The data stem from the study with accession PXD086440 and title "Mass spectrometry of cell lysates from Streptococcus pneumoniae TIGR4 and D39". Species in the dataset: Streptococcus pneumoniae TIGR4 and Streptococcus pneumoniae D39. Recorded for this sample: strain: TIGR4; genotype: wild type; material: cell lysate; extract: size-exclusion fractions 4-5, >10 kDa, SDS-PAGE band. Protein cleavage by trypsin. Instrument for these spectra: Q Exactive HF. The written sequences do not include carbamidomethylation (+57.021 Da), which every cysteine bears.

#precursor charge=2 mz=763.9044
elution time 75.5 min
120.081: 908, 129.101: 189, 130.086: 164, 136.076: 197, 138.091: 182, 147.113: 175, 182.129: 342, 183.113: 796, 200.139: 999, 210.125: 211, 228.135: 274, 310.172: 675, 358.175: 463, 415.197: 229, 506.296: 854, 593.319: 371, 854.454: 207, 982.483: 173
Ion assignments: 147.113 is y1 +K, 310.172 is y2 +Y, 506.296 is y4 +PV, 593.319 is y5 +S, 854.454 is y7 +NF, 982.483 is y8 +Q, 228.135 is b2 +QV, 129.101 is y1-H2O, 130.086 is y1-NH3, 210.125 is b2-H2O, 358.175 is b3-NH3, 415.197 is b4-NH3, 200.139 is a2, 120.081 is imm. F, 136.076 is imm. Y
Sequences that fit: {"QVFGIQNFSPVYK": "near certain"}
Monoisotopic mass: 1525.7929 Da; Precursor error: +0.9 ppm; Intensity explained: 82%; Bond coverage: 7 of 12; Measured neutral mass: 1525.794 Da; Order not shown by the fragments: Q1-V2, F3-I5, N7-F8, P10-V11